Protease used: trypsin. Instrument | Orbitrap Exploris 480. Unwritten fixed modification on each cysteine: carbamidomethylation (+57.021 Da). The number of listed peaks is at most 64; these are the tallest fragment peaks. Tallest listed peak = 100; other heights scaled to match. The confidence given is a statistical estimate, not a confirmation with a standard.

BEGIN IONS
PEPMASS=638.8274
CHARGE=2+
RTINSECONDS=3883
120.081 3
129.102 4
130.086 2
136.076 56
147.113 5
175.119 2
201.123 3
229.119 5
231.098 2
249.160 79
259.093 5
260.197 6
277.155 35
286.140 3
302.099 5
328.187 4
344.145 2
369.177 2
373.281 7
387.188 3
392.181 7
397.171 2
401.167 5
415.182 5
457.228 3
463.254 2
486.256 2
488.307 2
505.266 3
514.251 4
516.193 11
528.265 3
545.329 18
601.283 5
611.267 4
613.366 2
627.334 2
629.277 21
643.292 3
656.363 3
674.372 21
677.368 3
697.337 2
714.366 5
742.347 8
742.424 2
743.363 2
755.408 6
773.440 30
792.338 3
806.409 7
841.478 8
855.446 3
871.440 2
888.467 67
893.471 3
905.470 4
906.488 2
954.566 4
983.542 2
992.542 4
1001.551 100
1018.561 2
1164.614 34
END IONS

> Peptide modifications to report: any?
Yes. What should be reported: oxidation on M6.

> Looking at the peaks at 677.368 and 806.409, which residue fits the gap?
The match is glutamate (E): gap 129.041, residue mass 129.043.

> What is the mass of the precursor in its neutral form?
1275.640 Da, obtained as 2 × (m/z − 1.00728).

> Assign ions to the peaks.
y1 175.12, y5 677.37, y6 806.41, y7 905.47, y8 1018.56, b2 259.09, y5-CH4SO 613.37, y7-CH4SO 841.48, y8-CH4SO 954.57, a2 231.10

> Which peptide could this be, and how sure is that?
EEIVEM[+15.9949]LLER
Match confidence: good
Probable second peptide in the scan: IYLDVEGDIIK (2+, m/z 639.35): y1 147.11, y2 260.20, b2 277.16, y3 373.28, y4 488.31, b4 505.27, y5 545.33, y6 674.37, y7 773.44, y8 888.47, y9 1001.55, y10 1164.61